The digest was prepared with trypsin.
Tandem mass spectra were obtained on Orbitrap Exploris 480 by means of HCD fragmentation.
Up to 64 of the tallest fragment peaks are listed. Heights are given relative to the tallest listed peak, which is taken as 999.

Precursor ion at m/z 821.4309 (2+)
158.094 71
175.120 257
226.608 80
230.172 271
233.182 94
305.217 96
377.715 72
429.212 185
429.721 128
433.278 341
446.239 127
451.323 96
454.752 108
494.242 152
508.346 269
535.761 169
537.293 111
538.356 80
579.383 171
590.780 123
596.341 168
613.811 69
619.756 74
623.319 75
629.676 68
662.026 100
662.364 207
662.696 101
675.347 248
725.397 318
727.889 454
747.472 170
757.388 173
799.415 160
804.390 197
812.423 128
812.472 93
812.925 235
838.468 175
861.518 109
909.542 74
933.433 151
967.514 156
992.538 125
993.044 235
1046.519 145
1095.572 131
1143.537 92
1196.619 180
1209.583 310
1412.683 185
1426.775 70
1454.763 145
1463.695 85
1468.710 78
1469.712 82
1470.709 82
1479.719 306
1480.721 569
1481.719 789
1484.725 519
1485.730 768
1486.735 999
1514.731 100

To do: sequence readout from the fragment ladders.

For precursor m/z 821.4309 and charge 2+: neutral mass 1640.847 Da.

With water plus a proton (19.018) as the starting point, the y ladder from the C-terminus reads:
y1 175.120: +156.102 = R
y? 446.239: +271.119 = a gap consistent with D + R
y? 675.347: +229.108 = a gap consistent with Q + T
y? 804.390: +129.043 = E
y? 933.433: +129.043 = E
y? 1046.519: +113.086 = L/I
y? 1209.583: +163.064 = Y
From the last y ion to the whole peptide (MH+): 432.27 = Q with the terminal +304.21

Beginning at a proton (1.007), read the b ions from the N-terminus:
b1 433.278: +432.271 = Q with the terminal +304.21
b2 596.341: +163.063 = Y
b4 838.468: +242.127 = a gap consistent with E + L/I
b5 967.514: +129.046 = E
b6 1095.572: +128.058 = Q
b7 1196.619: +101.047 = T

Result: [TMTpro]-QYLEEQT(271.119 Da)R, incomplete where a mass is shown. Mass does not tell L from I, so L stands for either.

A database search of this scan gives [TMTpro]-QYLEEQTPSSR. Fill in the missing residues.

PSS accounts for the 271.119 gap (calc. 271.117).
The whole peptide comes to 1640.833 Da, against 1640.847 measured.

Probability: 99%
Identified fragments:
  433.278 b1
  1209.583 y10
  175.120 y1
  675.347 y6
  812.925 precursor-H2O^2+ M+1
  804.390 y7
  429.212 y4-NH3
  1196.619 b7
  838.468 b4
  596.341 b2
  967.514 b5
  933.433 y8
  1046.519 y9
  1095.572 b6
  812.423 precursor-H2O^2+
  446.239 y4
  305.217 cleaved tag
  158.094 y1-NH3